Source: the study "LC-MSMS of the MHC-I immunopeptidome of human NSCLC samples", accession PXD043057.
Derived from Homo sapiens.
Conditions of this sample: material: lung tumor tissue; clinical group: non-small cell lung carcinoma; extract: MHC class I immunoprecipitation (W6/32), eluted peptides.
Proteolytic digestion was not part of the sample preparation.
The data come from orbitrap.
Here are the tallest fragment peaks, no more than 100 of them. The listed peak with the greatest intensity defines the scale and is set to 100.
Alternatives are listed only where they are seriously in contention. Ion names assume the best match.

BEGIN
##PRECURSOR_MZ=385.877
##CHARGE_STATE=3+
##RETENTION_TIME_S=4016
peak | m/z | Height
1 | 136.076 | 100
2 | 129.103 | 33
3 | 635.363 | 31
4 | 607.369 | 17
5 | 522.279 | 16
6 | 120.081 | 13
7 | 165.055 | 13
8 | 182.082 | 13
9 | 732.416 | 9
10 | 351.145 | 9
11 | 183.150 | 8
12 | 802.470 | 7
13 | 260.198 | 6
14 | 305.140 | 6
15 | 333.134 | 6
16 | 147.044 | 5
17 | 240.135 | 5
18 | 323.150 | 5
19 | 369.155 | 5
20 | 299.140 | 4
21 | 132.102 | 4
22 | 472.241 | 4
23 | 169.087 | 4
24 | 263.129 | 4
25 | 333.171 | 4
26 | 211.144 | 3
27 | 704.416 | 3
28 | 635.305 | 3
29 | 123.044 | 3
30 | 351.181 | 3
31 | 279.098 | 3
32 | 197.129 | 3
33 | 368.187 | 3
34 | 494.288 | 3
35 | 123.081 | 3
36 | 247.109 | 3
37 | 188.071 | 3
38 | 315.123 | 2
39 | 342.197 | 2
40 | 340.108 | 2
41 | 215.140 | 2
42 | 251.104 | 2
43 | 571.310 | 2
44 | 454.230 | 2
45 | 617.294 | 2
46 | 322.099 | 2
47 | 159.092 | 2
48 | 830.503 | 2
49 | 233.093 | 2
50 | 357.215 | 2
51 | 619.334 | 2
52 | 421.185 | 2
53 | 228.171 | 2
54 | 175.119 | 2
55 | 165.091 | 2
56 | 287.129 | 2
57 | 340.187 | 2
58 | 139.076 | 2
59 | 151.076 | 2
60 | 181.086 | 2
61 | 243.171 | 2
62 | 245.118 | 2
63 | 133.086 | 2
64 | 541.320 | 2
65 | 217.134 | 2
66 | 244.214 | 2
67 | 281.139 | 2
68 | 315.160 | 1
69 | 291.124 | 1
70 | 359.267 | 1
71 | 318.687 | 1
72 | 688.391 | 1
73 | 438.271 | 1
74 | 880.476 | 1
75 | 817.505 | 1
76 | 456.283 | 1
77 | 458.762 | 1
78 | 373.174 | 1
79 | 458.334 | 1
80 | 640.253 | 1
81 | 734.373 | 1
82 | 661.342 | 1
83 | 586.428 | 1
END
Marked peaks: y1 182.082, b4 522.279, b5 635.363, b6 732.416, b3-NH3 368.187, a5 607.369, a6 704.416, internal PLE 340.187, imm(Y) 136.076
Top candidate: VERHLPLEY, highly likely, 95%
Share of listed intensity explained: 44%; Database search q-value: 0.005; Source protein: Centromere protein T (CENPT, Q96BT3); Position in protein: 535-543; Order taken from the database: V1-H4, L7-E8